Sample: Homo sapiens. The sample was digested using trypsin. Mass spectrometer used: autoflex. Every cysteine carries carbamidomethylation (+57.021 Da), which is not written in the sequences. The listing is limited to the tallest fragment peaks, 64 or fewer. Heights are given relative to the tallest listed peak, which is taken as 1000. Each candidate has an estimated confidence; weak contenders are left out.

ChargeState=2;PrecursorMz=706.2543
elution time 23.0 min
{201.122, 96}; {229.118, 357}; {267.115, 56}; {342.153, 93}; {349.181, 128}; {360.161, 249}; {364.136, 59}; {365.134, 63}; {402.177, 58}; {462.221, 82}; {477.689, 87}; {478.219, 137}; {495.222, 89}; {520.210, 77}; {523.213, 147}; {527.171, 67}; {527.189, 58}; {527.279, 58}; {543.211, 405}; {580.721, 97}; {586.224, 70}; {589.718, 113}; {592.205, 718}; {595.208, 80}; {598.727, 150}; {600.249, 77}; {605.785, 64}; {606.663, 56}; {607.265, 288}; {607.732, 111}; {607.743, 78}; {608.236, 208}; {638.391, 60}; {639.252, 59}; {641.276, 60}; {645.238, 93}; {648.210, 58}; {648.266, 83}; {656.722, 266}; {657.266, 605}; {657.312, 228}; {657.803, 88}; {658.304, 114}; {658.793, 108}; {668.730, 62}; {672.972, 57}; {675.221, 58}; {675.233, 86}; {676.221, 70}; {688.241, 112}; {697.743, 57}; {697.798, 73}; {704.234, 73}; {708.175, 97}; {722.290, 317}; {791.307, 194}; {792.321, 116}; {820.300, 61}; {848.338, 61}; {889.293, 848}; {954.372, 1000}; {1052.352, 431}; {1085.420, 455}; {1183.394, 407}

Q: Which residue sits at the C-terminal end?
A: That is arginine (R).

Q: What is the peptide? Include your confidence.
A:
1) VEMYS(+79.97)DEESSR: very strong

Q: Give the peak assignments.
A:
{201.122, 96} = a2; {229.118, 357} = b2; {267.115, 56} = unassigned; {342.153, 93} = b3-H2O; {349.181, 128} = y3; {360.161, 249} = b3; {364.136, 59} = unassigned; {365.134, 63} = unassigned; {402.177, 58} = unassigned; {462.221, 82} = unassigned; {477.689, 87} = y8-H3PO4(2+); {478.219, 137} = y4; {495.222, 89} = a4; {520.210, 77} = unassigned; {523.213, 147} = b4; {527.171, 67} = unassigned; {527.189, 58} = unassigned; {527.279, 58} = unassigned; {543.211, 405} = y9-H3PO4(2+); {580.721, 97} = unassigned; {586.224, 70} = unassigned; {589.718, 113} = unassigned; {592.205, 718} = y9(2+); {595.208, 80} = unassigned; {598.727, 150} = unassigned; {600.249, 77} = unassigned; {605.785, 64} = unassigned; {606.663, 56} = unassigned; {607.265, 288} = y5; {607.732, 111} = y10-H3PO4(2+); {607.743, 78} = unassigned; {608.236, 208} = unassigned; {638.391, 60} = unassigned; {639.252, 59} = unassigned; {641.276, 60} = unassigned; {645.238, 93} = unassigned; {648.210, 58} = y10-NH3(2+); {648.266, 83} = unassigned; {656.722, 266} = y10(2+); {657.266, 605} = precursor-H3PO4(2+); {657.312, 228} = unassigned; {657.803, 88} = unassigned; {658.304, 114} = unassigned; {658.793, 108} = unassigned; {668.730, 62} = unassigned; {672.972, 57} = unassigned; {675.221, 58} = unassigned; {675.233, 86} = unassigned; {676.221, 70} = unassigned; {688.241, 112} = unassigned; {697.743, 57} = precursor-NH3(2+); {697.798, 73} = unassigned; {704.234, 73} = unassigned; {708.175, 97} = unassigned; {722.290, 317} = y6; {791.307, 194} = y7-H3PO4; {792.321, 116} = unassigned; {820.300, 61} = unassigned; {848.338, 61} = unassigned; {889.293, 848} = y7; {954.372, 1000} = y8-H3PO4; {1052.352, 431} = y8; {1085.420, 455} = y9-H3PO4; {1183.394, 407} = y9

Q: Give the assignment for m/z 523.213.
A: The annotation at m/z 523.213 is b4, which stands for the first 4 residues (VEMY), charge 1+.

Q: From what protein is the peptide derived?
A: Zinc finger protein Eos (IKZF4, Q9H2S9), residues 101 to 111.

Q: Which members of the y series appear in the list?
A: y3, y4, y5, y6, y7, y8, y9 and y10.

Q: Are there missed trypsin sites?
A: Zero.